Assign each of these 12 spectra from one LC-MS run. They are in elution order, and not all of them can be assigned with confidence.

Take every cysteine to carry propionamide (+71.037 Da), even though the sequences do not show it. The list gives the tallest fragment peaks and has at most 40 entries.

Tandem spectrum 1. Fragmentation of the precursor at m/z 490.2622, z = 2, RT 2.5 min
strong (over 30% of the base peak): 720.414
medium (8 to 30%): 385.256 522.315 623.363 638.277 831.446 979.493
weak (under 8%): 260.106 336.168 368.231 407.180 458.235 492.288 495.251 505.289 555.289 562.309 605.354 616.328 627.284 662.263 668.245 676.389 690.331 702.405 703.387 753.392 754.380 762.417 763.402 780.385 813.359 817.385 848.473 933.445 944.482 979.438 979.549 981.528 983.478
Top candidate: unassigned

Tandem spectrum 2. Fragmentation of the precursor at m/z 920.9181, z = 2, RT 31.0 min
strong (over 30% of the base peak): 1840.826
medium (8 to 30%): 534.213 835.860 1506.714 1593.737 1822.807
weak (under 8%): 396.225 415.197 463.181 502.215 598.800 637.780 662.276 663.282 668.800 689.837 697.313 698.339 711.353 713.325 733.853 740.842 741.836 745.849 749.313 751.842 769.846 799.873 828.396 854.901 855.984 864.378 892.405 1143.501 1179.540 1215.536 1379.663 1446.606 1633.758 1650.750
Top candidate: not identified

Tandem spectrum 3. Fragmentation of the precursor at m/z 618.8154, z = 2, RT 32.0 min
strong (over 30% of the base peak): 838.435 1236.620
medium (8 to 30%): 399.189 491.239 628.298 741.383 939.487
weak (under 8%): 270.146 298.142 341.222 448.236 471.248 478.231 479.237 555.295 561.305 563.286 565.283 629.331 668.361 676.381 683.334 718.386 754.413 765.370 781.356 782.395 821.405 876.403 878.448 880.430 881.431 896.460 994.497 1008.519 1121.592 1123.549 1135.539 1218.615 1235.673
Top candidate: IDKVDTVMMGK - high, 85% / none of these - very low, 15%
PTMs: none | Backbone bonds with an ion: 5 of 10
Assignments: 781.356 y7, 1008.519 y9, 1123.549 y10, 880.430 y8, 565.283 y5

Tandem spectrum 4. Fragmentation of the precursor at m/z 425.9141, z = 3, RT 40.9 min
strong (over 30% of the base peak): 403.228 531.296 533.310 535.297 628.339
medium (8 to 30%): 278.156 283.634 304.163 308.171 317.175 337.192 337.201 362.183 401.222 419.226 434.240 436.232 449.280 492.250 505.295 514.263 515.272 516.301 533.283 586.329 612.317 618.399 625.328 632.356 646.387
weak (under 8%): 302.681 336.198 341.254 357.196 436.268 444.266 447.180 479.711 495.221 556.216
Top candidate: AVHQVPLPGVMK - high, 95%
PTMs: none | Backbone bonds with an ion: 7 of 11
Assignments: 531.296 y5, 535.297 b5, 436.232 b4, 308.171 b3, 434.240 y4, 632.356 b6, 278.156 y2, 514.263 y5-NH3

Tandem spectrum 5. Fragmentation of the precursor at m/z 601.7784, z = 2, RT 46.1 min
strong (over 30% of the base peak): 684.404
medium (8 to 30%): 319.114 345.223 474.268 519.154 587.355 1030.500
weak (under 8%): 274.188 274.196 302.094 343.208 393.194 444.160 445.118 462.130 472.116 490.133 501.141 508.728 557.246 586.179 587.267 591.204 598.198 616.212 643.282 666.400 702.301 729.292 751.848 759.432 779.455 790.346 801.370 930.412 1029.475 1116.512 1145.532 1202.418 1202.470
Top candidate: not identified

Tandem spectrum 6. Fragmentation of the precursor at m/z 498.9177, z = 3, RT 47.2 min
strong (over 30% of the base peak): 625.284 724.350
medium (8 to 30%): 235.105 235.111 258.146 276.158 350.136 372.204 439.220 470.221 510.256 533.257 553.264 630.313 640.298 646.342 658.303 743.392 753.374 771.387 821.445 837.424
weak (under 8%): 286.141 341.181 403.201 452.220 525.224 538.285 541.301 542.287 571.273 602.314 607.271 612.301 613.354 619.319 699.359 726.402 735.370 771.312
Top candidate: no reliable match

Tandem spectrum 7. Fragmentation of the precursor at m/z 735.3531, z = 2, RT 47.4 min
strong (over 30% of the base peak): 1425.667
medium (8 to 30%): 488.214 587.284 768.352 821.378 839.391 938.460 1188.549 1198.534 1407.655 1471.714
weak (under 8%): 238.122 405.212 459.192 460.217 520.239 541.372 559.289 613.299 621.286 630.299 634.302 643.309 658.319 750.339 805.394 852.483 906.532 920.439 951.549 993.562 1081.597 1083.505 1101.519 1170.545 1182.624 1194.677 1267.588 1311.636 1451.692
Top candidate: no peptide assigned

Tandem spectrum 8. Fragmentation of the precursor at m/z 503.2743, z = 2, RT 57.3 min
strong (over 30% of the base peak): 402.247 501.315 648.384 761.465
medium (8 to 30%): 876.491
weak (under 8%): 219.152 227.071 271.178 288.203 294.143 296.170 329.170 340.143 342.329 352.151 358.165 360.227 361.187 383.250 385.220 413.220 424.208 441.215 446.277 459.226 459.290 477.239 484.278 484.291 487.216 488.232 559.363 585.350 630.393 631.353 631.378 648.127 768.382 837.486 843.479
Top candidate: not identified

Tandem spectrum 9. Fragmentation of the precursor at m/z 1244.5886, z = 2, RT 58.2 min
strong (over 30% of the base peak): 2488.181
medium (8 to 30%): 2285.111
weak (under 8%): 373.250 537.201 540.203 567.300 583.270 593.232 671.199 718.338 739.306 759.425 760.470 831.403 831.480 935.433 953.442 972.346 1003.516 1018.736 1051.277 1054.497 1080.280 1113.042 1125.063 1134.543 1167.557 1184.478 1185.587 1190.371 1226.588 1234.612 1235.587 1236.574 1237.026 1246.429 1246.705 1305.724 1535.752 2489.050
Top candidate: no confident match

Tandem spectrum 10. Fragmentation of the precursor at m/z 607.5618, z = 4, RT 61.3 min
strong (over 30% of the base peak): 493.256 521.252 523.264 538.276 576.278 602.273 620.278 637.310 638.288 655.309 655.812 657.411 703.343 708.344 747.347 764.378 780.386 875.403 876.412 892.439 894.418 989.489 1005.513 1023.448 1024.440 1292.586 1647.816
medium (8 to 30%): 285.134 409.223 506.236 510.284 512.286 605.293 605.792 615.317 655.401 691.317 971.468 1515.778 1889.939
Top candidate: unidentified

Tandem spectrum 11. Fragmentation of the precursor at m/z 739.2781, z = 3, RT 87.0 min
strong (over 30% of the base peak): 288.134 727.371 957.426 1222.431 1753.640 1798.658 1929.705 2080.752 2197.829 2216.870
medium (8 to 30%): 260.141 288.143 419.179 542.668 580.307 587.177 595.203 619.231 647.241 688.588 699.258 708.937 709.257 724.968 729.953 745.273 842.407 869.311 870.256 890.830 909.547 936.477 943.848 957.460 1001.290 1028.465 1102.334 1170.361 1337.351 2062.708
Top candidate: no peptide assigned

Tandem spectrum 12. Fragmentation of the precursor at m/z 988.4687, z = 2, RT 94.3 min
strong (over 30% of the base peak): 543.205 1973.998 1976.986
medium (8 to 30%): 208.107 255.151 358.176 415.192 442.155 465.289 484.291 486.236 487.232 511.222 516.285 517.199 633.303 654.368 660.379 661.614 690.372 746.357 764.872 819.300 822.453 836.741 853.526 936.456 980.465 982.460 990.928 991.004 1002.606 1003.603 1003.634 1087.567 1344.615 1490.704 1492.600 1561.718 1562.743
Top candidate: DWLASTFTRQM(ox)GMM(ox)LR - very low, 15% / DWLASTFTRQMGM(ox)M(ox)LR - very low, 15% / DWLASTFTRQM(ox)GM(ox)MLR - very low, 10% / none of these - low, 60%
The site of the modification is ambiguous.
Assignments (top candidate): 415.192 b3, 1561.718 y13, 486.236 b4, 1490.704 y12

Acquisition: Origin (species): Homo sapiens. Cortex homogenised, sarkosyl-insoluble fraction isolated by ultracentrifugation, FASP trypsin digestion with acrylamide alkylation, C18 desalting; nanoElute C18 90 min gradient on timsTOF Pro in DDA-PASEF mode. Proteins were subjected to digestion with trypsin. MS/MS acquired on timsTOF Pro.